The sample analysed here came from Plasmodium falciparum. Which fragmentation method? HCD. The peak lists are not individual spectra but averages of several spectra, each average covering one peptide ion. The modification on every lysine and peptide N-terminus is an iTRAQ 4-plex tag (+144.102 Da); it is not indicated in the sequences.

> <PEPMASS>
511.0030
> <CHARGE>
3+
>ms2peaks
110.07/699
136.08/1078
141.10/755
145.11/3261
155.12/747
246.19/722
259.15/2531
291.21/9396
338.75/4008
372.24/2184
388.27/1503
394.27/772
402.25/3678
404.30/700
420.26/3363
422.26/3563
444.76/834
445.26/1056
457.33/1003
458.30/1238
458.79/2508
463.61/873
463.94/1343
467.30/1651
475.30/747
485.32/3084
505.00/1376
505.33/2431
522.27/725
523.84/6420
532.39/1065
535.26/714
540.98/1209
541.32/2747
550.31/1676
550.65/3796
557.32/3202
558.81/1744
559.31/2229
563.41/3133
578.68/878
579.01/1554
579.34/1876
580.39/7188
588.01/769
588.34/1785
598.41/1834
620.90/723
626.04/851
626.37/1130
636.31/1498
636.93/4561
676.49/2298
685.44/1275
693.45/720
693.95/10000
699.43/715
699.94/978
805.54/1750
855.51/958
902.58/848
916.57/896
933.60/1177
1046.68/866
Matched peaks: 291.21 y1, 580.39 y7^2+, 523.84 y6^2+, 636.93 y8^2+, 338.75 y3^2+, 145.11 tag ion, 563.41 y2, 485.32 b3, 259.15 b1, 458.79 y5-NH3^2+, 505.33 precursor-NH3^3+, 676.49 y3, 372.24 b2, 598.41 b4, 805.54 y4, 467.30 y5^2+, 505.00 precursor-H2O^3+, 458.30 y5-H2O^2+, 933.60 y5, 457.33 a3, 855.51 b6, 916.57 y5-NH3, 1046.68 y6, 394.27 y4-H2O^2+, 620.90 b8^2+
Shortlist:
1. NILLQELKK - near certain, 99%
Mods: only the fixed ones | Backbone bonds with an ion: 8 of 8